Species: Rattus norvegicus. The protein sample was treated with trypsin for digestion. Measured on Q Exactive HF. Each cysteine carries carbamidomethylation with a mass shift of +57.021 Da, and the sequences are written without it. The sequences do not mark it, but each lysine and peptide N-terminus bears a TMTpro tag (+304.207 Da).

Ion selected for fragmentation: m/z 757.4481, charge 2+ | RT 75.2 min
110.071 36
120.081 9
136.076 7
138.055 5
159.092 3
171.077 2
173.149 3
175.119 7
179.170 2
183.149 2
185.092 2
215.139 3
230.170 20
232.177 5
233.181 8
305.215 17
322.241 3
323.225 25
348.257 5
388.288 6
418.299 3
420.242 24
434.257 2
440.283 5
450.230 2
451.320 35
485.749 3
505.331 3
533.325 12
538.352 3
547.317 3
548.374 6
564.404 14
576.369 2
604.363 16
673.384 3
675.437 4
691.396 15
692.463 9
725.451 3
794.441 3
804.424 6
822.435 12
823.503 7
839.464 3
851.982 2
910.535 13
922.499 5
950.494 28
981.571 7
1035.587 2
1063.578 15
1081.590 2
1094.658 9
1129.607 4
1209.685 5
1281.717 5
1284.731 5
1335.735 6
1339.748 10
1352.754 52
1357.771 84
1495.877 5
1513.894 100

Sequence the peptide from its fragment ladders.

Taking the precursor at m/z 757.4481 with its charge of 2+, we get a neutral mass of 1512.882 Da.

y ladder, read from the C-terminal end, beginning with water plus a proton (19.018):
y1 451.320: +432.302 = K(+304.21)
y2 564.404: +113.084 = L/I
y3 692.463: +128.059 = Q
y4 823.503: +131.040 = M
y5 910.535: +87.032 = S
y6 981.571: +71.036 = A
y7 1094.658: +113.087 = L/I
Final y -> MH+: 419.23 = D with the terminal +304.21

With a proton (1.007) as the starting point, the b ladder from the N-terminus reads:
b1 420.242: +419.235 = D with the terminal +304.21
b2 533.325: +113.083 = L/I
b3 604.363: +71.038 = A
b4 691.396: +87.033 = S
b5 822.435: +131.039 = M
b6 950.494: +128.059 = Q
b7 1063.578: +113.084 = L/I
Interval from the last b ion to the full peptide (MH+ less H2O): 432.30 = K(+304.21)

The spectrum is assigned to DLASMQLK, calculated mass 1512.883 Da. The mass differences alone cannot distinguish L from I.

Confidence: high
Not ruled out: DLASMQIK [very low]
Ions assigned (best match): {"305.215": "whole tag", "420.242": "b1", "451.320": "y1", "505.331": "a2", "533.325": "b2", "564.404": "y2", "576.369": "a3", "604.363": "b3", "673.384": "b4-H2O", "675.437": "y3-NH3", "691.396": "b4", "692.463": "y3", "794.441": "a5", "804.424": "b5-H2O", "822.435": "b5", "823.503": "y4", "910.535": "y5", "922.499": "a6", "950.494": "b6", "981.571": "y6", "1035.587": "a7", "1063.578": "b7", "1094.658": "y7", "1513.894": "p"}